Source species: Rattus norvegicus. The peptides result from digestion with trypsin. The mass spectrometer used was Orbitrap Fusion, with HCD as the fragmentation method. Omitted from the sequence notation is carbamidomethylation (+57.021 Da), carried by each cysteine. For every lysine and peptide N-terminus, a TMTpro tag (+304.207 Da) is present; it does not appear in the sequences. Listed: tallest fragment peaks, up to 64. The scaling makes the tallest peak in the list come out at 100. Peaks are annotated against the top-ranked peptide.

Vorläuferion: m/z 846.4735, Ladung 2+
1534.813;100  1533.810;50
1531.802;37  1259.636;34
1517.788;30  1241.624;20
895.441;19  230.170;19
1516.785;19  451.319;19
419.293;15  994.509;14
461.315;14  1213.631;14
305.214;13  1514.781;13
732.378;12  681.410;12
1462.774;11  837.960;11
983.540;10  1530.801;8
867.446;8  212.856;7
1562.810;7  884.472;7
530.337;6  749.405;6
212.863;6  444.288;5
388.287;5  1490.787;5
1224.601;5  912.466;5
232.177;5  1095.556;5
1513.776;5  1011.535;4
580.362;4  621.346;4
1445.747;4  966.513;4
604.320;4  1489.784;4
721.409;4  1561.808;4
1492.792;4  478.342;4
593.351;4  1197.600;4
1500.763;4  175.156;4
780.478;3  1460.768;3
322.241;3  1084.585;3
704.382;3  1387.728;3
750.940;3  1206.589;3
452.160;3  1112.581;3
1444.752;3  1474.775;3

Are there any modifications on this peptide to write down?
No modification to report.

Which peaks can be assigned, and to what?
451.319: y1 +K | 580.362: y2 +E | 681.410: y3 +T | 780.478: y4 +V | 461.315: b1 +R | 621.346: b2 +C | 749.405: b3 +Q | 912.466: b4 +Y | 1011.535: b5 +V | 1112.581: b6 +T | 1241.624: b7 +E | 604.320: b2-NH3 | 732.378: b3-NH3 | 895.441: b4-NH3 | 994.509: b5-NH3 | 1095.556: b6-NH3 | 1224.601: b7-NH3 | 593.351: a2 | 721.409: a3 | 884.472: a4 | 983.540: a5 | 1084.585: a6 | 1213.631: a7 | 837.960: precursor-NH3 2+ | 452.160: int(CQY) | 305.214: intact tag

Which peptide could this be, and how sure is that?
RCQYVTEK (99%)

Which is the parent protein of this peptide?
Fructose-bisphosphate aldolase A (Aldoa, P05065), residues 201 to 208 (other genes whose proteins hold it: 1).

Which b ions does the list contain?
b1, b2, b3, b4, b5, b6 and b7.